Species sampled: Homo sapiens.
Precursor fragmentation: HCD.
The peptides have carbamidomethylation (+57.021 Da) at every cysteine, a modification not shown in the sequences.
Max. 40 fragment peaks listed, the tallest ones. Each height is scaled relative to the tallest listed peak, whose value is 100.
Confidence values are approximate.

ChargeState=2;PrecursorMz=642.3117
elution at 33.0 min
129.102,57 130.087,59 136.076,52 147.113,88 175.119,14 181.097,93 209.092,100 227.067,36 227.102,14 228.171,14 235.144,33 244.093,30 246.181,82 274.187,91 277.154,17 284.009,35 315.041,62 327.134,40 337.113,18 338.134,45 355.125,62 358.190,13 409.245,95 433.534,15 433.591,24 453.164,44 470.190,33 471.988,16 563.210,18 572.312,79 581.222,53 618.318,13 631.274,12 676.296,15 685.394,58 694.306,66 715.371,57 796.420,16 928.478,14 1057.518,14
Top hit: EPEDQLYYVK
Confidence in the match: firm
Mass error: +0.6 ppm; Share of listed intensity explained: 63%; Backbone bonds with an ion: 7 of 9; Protein: Probable serine carboxypeptidase CPVL (CPVL, Q9H3G5); Location: 322-331; Taxon: Homo sapiens; Neutral mass: 1282.609 Da; Order not fixed by the main ion series: E1-P2, D4-Q5
Marked peaks:
m/z 147.113: y1
m/z 246.181: y2
m/z 409.245: y3
m/z 572.312: y4
m/z 685.394: y5
m/z 928.478: y7
m/z 1057.518: y8
m/z 227.102: b2
m/z 129.102: y1-H2O
m/z 130.087: y1-NH3
m/z 228.171: y2-H2O
m/z 796.420: y6-NH3
m/z 209.092: b2-H2O
m/z 338.134: b3-H2O
m/z 453.164: b4-H2O
m/z 581.222: b5-H2O
m/z 694.306: b6-H2O
m/z 244.093: DQ internal
m/z 277.154: LY internal
m/z 327.134: YY internal
m/z 470.190: PEDQ internal
m/z 136.076: immonium Y